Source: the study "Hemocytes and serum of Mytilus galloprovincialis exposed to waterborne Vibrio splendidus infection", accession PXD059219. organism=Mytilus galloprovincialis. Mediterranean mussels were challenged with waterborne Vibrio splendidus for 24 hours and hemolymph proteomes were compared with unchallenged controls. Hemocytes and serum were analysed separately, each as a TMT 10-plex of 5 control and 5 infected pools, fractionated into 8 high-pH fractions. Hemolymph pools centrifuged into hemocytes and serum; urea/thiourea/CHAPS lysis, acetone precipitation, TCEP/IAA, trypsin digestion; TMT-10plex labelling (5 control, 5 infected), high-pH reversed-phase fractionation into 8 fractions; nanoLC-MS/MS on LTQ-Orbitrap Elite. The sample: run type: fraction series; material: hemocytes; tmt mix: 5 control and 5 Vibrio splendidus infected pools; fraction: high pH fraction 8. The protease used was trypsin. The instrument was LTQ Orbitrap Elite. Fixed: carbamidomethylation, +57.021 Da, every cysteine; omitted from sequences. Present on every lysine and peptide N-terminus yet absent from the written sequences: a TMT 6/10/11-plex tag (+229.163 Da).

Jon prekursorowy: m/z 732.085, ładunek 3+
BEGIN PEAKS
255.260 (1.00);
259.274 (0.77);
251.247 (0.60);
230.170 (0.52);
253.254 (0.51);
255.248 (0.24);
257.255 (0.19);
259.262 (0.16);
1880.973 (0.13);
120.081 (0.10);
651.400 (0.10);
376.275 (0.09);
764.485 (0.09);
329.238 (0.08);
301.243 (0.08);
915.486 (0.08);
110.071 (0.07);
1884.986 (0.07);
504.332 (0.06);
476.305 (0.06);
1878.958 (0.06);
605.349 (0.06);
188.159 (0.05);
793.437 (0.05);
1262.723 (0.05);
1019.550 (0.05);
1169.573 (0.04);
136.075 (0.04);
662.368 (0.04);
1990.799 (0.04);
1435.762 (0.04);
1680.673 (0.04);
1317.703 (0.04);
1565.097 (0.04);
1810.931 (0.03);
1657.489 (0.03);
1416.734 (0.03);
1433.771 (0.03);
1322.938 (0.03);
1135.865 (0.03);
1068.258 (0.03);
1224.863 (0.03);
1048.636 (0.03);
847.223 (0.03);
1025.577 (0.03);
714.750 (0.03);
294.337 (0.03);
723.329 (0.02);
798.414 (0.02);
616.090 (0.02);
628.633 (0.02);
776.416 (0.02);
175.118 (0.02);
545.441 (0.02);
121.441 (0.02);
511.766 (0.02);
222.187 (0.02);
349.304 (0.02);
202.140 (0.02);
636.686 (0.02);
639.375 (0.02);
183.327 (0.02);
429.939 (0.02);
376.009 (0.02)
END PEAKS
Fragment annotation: 376.275 y1 +K, 504.332 y2 +Q, 651.400 y3 +F, 764.485 y4 +L, 1262.723 y9, 329.238 b1 +V, 476.305 b2 +F, 605.349 b3 +E, 662.368 b4 +G, 776.416 b5 +N, 915.486 b6-NH3, 301.243 a1, 120.081 F immonium, 230.170 whole tag
Assignment: VFEGNRPSNSILFQK
Reliability: fairly confident, 90%
Elemental formula: C94[13C]8H162N24[15N]2O27; Monoisotopic mass: 2193.2312 Da; Cleavages seen: 10 of 14; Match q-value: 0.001